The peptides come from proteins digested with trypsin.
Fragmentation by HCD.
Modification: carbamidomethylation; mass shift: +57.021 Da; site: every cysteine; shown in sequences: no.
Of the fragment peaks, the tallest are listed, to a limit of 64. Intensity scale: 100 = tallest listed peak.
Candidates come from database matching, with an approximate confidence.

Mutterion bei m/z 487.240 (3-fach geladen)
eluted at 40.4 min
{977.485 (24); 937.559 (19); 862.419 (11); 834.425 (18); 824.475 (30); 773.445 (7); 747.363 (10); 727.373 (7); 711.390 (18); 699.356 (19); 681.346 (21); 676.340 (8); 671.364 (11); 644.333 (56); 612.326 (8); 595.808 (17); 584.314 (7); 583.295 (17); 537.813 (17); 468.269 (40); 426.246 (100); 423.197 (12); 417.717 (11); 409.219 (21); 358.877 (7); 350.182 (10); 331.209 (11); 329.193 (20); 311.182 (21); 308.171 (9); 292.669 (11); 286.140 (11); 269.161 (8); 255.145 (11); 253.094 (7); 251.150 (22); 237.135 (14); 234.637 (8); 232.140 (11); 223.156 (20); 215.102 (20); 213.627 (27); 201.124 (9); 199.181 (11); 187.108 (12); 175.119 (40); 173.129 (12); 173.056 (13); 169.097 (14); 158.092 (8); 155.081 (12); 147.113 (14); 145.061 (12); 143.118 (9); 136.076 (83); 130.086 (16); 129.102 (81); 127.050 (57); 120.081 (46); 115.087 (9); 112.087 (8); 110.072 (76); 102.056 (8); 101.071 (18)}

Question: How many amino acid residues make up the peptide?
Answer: Its length is 14 residues.

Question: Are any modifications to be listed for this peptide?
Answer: No, nothing to report.

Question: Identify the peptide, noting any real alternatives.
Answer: GDPGRPGFSYPGPR (very high)

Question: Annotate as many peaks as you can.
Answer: 426.246 y(4), 136.076 Imm-Y, 644.333 y(12)(2+), 120.081 Imm-F, 175.119 y(1), 213.627 y(4)(2+), 977.485 y(9), 311.182 y(3)-H2O, 409.219 y(4)-NH3, 329.193 y(3), 595.808 y(11)(2+), 173.056 b(2), 145.061 a(2), 255.145 y(2)-NH3, 862.419 y(8)-H2O, 158.092 y(1)-NH3, 612.326 int PGRPGF, 112.087 Imm-R-NH3, 676.340 y(6)

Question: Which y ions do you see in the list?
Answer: y1, y3, y4, y6, y9, y11 and y12.

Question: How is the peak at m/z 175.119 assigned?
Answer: At m/z 175.119: y(1), corresponding to the last residue (R), charge 1+.

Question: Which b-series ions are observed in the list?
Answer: b2.

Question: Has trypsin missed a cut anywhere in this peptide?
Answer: Zero.